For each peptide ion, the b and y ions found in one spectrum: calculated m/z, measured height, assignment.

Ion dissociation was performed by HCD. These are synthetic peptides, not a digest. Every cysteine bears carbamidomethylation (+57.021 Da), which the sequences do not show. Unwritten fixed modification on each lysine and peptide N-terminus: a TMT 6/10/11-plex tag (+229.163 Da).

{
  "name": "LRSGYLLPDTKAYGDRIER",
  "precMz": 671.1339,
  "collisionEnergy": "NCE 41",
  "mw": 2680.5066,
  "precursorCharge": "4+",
  "peakList": [[175.119, 1000, "y1"], [250.181, 100, "b2²⁺"], [287.177, 230, "y4²⁺"], [304.162, 70, "y2"], [322.208, 70, "b4²⁺"], [343.254, 80, "b1"], [373.201, 30, "y6²⁺"], [403.740, 260, "b5²⁺"], [417.246, 190, "y3"], [460.282, 390, "b6²⁺"], [479.939, 150, "y10³⁺"], [499.355, 40, "b2"], [516.824, 270, "b7²⁺"], [550.632, 170, "y12³⁺"], [568.347, 50, "b11³⁺"], [573.347, 110, "y4"], [588.326, 60, "y13³⁺"], [592.026, 40, "b12³⁺"], [622.864, 250, "b9²⁺"], [643.409, 50, "b4"], [665.387, 40, "b14³⁺"], [703.730, 100, "b15³⁺"], [719.404, 170, "y10²⁺"], [728.393, 100, "y17³⁺"], [806.472, 170, "b5"], [825.444, 190, "y12²⁺"], [836.472, 180, "b18³⁺"], [919.556, 220, "b6"], [1032.640, 110, "b7"], [1244.720, 90, "b9"]]
}

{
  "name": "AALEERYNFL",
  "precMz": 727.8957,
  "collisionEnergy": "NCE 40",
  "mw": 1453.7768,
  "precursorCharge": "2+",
  "peakList": [[132.102, 30, "y1"], [279.170, 190, "y2"], [301.207, 830, "b1"], [372.244, 890, "b2"], [450.261, 350, "b6²⁺"], [485.328, 890, "b3"], [531.793, 40, "b7²⁺"], [588.814, 150, "b8²⁺"], [614.371, 1000, "b4"], [662.348, 40, "b9²⁺"], [712.378, 300, "y5"], [743.414, 420, "b5"], [841.420, 410, "y6"], [970.463, 70, "y7"], [1083.547, 70, "y8"], [1154.584, 120, "y9"]]
}

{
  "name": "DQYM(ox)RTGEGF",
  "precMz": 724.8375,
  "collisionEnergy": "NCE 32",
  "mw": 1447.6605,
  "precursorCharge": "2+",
  "peakList": [[223.108, 250, "y2"], [345.197, 1000, "b1"], [473.256, 250, "b2"], [613.787, 750, "b8²⁺"], [636.319, 500, "b3"], [642.298, 250, "b9²⁺"], [1104.478, 250, "y9"], [1226.567, 250, "b8"]]
}

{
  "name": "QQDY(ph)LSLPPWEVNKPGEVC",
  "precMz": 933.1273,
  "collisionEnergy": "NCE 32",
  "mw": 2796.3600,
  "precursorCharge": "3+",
  "peakList": [[179.048, 40, "y1"], [278.117, 40, "y2"], [358.229, 40, "b1"], [486.287, 30, "b2"], [561.234, 310, "y5"], [601.314, 60, "b3"], [772.392, 60, "y11²⁺"], [820.919, 1000, "y12²⁺"], [844.344, 70, "b4"], [918.492, 90, "y6"], [957.428, 90, "b5"], [1032.535, 90, "y7"], [1044.460, 100, "b6"], [1119.074, 180, "b14²⁺"], [1131.603, 50, "y8"], [1157.544, 240, "b7"]]
}

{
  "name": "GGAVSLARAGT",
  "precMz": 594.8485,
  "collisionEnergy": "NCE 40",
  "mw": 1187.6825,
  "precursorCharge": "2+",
  "peakList": [[120.066, 77, "y1"], [177.087, 55, "y2"], [287.192, 121, "b1"], [344.213, 99, "b2"], [404.225, 66, "y4"], [415.250, 363, "b3"], [471.290, 439, "b8²⁺"], [475.262, 55, "y5"], [506.809, 33, "b9²⁺"], [514.319, 428, "b4"], [535.319, 99, "b10²⁺"], [588.346, 66, "y6"], [601.351, 1000, "b5"], [675.378, 121, "y7"], [714.435, 461, "b6"], [774.447, 44, "y8"], [785.472, 275, "b7"], [845.484, 44, "y9"], [902.505, 121, "y10"]]
}

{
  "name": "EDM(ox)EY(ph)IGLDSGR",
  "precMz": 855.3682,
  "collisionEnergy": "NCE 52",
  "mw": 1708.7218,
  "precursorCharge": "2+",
  "peakList": [[175.119, 520, "y1"], [232.140, 150, "y2"], [319.172, 1000, "y3"], [359.213, 270, "b1"], [434.199, 90, "y4"], [474.240, 620, "b2"], [545.234, 20, "y9²⁺"], [547.283, 30, "y5"], [604.305, 60, "y6"], [621.275, 20, "b3"], [717.389, 30, "y7"], [750.318, 40, "b4"]]
}

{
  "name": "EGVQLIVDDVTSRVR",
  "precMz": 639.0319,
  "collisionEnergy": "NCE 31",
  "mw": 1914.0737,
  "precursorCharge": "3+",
  "peakList": [[175.119, 260, "y1"], [215.648, 10, "y3²⁺"], [259.164, 10, "y4²⁺"], [274.187, 40, "y2"], [309.688, 40, "y5²⁺"], [359.222, 1000, "y6²⁺"], [416.234, 30, "b2"], [416.735, 910, "y7²⁺"], [474.249, 40, "y8²⁺"], [515.303, 140, "b3"], [517.320, 40, "y4"], [523.783, 90, "y9²⁺"], [580.325, 40, "y10²⁺"], [618.368, 110, "y5"], [636.867, 40, "y11²⁺"], [643.361, 480, "b4"], [717.437, 30, "y6"], [756.445, 420, "b5"], [778.941, 90, "y14²⁺"], [821.454, 110, "b13²⁺"], [832.464, 60, "y7"], [869.529, 130, "b6"], [870.988, 110, "b14²⁺"], [947.490, 60, "y8"], [968.598, 30, "b7"], [1046.559, 40, "y9"], [1083.625, 120, "b8"], [1198.652, 90, "b9"]]
}

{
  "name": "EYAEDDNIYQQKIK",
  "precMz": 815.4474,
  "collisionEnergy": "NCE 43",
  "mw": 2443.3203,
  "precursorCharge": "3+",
  "peakList": [[359.213, 1000, "b1"], [376.276, 670, "y1"], [423.812, 40, "y3²⁺"], [487.842, 60, "y4²⁺"], [489.360, 350, "y2"], [522.276, 550, "b2"], [551.871, 30, "y5²⁺"], [593.313, 480, "b3"], [633.403, 70, "y6²⁺"], [689.945, 30, "y7²⁺"], [722.356, 260, "b4"], [837.383, 360, "b5"], [846.618, 110, "y3"], [952.410, 620, "b6"], [974.676, 60, "y4"], [1066.453, 490, "b7"], [1102.735, 30, "y5"], [1179.537, 100, "b8"], [1265.798, 50, "y6"], [1342.600, 30, "b9"]]
}

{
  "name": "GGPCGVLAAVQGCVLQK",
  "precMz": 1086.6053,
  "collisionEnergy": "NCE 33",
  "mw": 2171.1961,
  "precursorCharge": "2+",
  "peakList": [[287.192, 297, "b1"], [344.213, 392, "b2"], [376.276, 1000, "y1"], [504.334, 703, "y2"], [601.297, 189, "b4"], [617.418, 622, "y3"], [658.318, 500, "b5"], [716.487, 203, "y4"], [757.386, 905, "b6"], [870.471, 824, "b7"], [876.517, 95, "y5"], [933.539, 608, "y6"], [941.508, 892, "b8"], [1012.545, 824, "b9"], [1061.598, 432, "y7"], [1111.613, 500, "b10"], [1160.666, 365, "y8"], [1231.703, 378, "y9"], [1239.672, 324, "b11"], [1296.693, 68, "b12"], [1302.740, 378, "y10"], [1415.824, 311, "y11"], [1456.724, 68, "b13"], [1555.792, 54, "b14"]]
}

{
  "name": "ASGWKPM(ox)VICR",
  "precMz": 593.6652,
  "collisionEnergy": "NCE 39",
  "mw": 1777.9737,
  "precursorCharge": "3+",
  "peakList": [[175.119, 390, "y1"], [301.207, 180, "b1"], [335.150, 60, "y2"], [388.239, 70, "b2"], [445.261, 110, "b3"], [448.234, 50, "y3"], [494.803, 1000, "b5²⁺"], [543.329, 70, "b6²⁺"], [547.302, 90, "y4"], [574.828, 10, "y7²⁺"], [616.847, 120, "b7²⁺"], [631.340, 100, "b4"], [666.381, 70, "b8²⁺"], [722.923, 30, "b9²⁺"], [739.894, 20, "y10²⁺"], [791.390, 40, "y6"], [802.938, 30, "b10²⁺"], [988.598, 10, "b5"]]
}

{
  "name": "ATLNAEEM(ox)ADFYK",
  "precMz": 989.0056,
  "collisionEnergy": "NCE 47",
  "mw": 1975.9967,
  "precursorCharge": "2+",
  "peakList": [[301.207, 980, "b1"], [376.276, 580, "y1"], [402.255, 1000, "b2"], [515.339, 350, "b3"], [539.339, 250, "y2"], [629.382, 710, "b4"], [686.407, 260, "y3"], [700.419, 280, "b5"], [829.462, 240, "b6"], [872.472, 110, "y5"], [958.504, 90, "b7"]]
}

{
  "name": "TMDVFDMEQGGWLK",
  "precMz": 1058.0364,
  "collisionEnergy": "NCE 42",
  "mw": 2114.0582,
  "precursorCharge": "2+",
  "peakList": [[331.218, 270, "b1"], [376.276, 580, "y1"], [462.258, 140, "b2"], [489.360, 270, "y2"], [577.285, 1000, "b3"], [675.439, 70, "y3"], [676.354, 180, "b4"], [732.461, 60, "y4"], [789.482, 80, "y5"], [823.422, 60, "b5"], [917.541, 40, "y6"], [938.449, 340, "b6"], [1069.490, 50, "b7"], [1198.532, 40, "b8"]]
}

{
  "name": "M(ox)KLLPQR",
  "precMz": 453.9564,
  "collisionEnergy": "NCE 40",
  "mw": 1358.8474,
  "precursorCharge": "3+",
  "peakList": [[175.119, 1000, "y1"], [200.619, 10, "y3²⁺"], [303.178, 30, "y2"], [367.735, 120, "b2²⁺"], [400.230, 410, "y3"], [424.277, 130, "b3²⁺"], [480.819, 70, "b4²⁺"], [492.332, 390, "y6²⁺"], [513.314, 140, "y4"], [626.398, 210, "y5"]]
}